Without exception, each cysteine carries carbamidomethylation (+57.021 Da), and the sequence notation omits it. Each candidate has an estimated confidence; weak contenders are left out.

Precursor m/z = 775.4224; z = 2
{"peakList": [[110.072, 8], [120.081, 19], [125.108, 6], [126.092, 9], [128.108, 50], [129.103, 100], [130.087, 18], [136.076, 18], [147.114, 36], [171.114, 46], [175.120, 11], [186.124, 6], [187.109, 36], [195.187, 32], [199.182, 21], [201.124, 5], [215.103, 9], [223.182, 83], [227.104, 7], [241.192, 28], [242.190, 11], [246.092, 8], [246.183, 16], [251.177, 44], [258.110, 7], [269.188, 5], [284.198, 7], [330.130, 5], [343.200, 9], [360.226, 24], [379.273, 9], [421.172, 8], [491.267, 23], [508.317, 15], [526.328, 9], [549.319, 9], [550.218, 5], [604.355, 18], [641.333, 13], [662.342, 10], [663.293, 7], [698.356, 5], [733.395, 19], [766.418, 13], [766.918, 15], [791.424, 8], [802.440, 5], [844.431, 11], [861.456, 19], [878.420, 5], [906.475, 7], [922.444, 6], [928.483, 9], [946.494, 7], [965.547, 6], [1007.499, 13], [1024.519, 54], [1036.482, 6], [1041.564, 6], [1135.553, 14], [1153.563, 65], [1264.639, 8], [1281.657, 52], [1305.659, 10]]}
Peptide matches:
#1 (+42.01)-LLKEYQELMNVK | 0.80
Assigned peaks: y1-H2O (129.10); y9 (1153.56); y8 (1024.52); y10 (1281.66); a1 (128.11); b2-H2O (251.18); y1 (147.11); a2 (241.19); y3 (360.23); y4 (491.27); y7 (861.46); y6 (733.40); immonium Y (136.08); y5 (604.36); y1-NH3 (130.09); y2 (246.18); b4-H2O (508.32); parent-H2O++ isotope (766.92); y9-H2O (1135.55); y10++ (641.33); parent-H2O++ (766.42); y8-NH3 (1007.50); y7-NH3 (844.43); int LK (242.19); b4 (526.33); y3-NH3 (343.20); b3-H2O (379.27); b7-H2O (928.48); int MN (246.09); y10-NH3 (1264.64); int EYQ (421.17); int QE (258.11); b7 (946.49); b8-H2O (1041.56); int EYQE (550.22); b2 (269.19)

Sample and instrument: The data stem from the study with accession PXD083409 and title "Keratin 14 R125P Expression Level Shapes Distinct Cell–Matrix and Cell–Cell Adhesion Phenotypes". The sample under study is from Homo sapiens. Sample details: material: integrin adhesion complexes from keratinocytes; time: 72 h culture; extract: DTBP-crosslinked integrin adhesion complex isolation, in-gel trypsin digestion. Protein cleavage by trypsin. These spectra were measured on Q Exactive HF.